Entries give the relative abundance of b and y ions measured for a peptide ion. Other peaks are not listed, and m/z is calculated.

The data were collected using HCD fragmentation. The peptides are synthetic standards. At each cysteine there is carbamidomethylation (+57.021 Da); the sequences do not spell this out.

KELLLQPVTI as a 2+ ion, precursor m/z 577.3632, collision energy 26
[132.10,15] = y1
[233.15,83] = y2
[258.14,3] = b2
[332.22,1] = y3
[363.23,14] = b6^2+
[371.23,6] = b3
[411.76,15] = b7^2+
[429.27,43] = y4
[461.29,6] = b8^2+
[484.31,11] = b4
[511.82,26] = b9^2+
[557.33,12] = y5
[597.40,28] = b5
[670.41,1] = y6
[725.46,100] = b6
[822.51,3] = b7
[921.58,78] = b8
[1022.62,21] = b9

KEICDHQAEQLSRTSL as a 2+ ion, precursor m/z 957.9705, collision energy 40
[110.07,46] = imm H
[132.10,4] = y1
[219.13,7] = y2
[258.14,20] = b2
[371.23,24] = b3
[476.28,12] = y4
[531.26,9] = b4
[556.25,7] = b9^2+
[563.31,41] = y5
[620.27,8] = b10^2+
[635.33,12] = y11^2+
[646.29,27] = b5
[676.40,28] = y6
[692.84,4] = y12^2+
[772.86,15] = y13^2+
[783.35,26] = b6
[804.46,49] = y7
[829.40,12] = y14^2+
[892.42,6] = b15^2+
[911.40,12] = b7
[933.50,39] = y8
[1004.54,100] = y9
[1111.48,7] = b9
[1132.60,67] = y10
[1269.65,54] = y11
[1384.68,9] = y12

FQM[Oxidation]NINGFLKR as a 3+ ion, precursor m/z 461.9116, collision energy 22
[175.12,5] = y1
[276.13,27] = b2
[282.19,3] = y4^2+
[303.21,2] = y2
[310.70,3] = y5^2+
[367.72,8] = y6^2+
[416.30,6] = y3
[423.17,3] = b3
[424.26,3] = y7^2+
[481.28,13] = y8^2+
[537.21,4] = b4
[554.80,100] = y9^2+
[563.37,3] = y4
[618.83,20] = y10^2+
[620.39,10] = y5
[650.30,4] = b5
[734.43,7] = y6

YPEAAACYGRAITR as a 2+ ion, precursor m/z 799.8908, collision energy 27
[175.12,50] = y1
[261.12,7] = b2
[460.29,10] = y4
[461.20,7] = b4
[603.28,7] = b6
[605.31,100] = y11^2+
[669.83,36] = y12^2+
[718.36,22] = y13^2+
[1424.66,27] = b13

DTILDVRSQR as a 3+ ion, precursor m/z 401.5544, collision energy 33
[175.12,19] = y1
[217.08,7] = b2
[273.66,1] = y4^2+
[303.18,1] = y2
[323.19,100] = y5^2+
[380.71,12] = y6^2+
[390.21,7] = y3
[437.25,39] = y7^2+
[493.79,39] = y8^2+
[544.31,3] = y9^2+
[645.38,1] = y5
[760.41,1] = y6
[813.45,1] = b7

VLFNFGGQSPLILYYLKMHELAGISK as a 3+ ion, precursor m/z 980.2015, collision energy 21
[147.11,7] = y1
[213.16,26] = b2
[360.23,10] = b3
[474.27,24] = b4
[621.34,23] = b5
[1038.58,28] = y18^2+
[1131.12,26] = y20^2+
[1159.63,100] = y21^2+
[1160.61,70] = b11
[1233.17,22] = y22^2+
[1290.19,17] = y23^2+
[1363.72,9] = y24^2+

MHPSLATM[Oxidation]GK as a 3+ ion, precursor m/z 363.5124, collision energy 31
[147.11,21] = y1
[204.13,21] = y2
[226.61,7] = y4^2+
[269.11,100] = b2
[351.17,22] = y3
[366.16,2] = b3
[452.22,42] = y4
[453.19,24] = b4
[523.25,25] = y5
[566.28,9] = b5

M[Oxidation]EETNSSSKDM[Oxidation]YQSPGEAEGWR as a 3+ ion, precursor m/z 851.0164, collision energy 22
[277.09,22] = b2
[406.13,20] = b3
[451.21,53] = y8^2+
[494.73,20] = y9^2+
[507.18,10] = b4
[618.30,18] = y5
[718.27,15] = b12^2+
[782.30,27] = b13^2+
[804.36,10] = y7
[825.82,38] = b14^2+
[878.88,12] = y15^2+
[901.42,100] = y8
[922.40,19] = y16^2+
[965.92,25] = y17^2+
[967.37,10] = b17^2+
[988.45,64] = y9
[1022.94,31] = y18^2+
[1073.46,43] = y19^2+
[1116.51,12] = y10
[1137.98,43] = y20^2+
[1279.57,8] = y11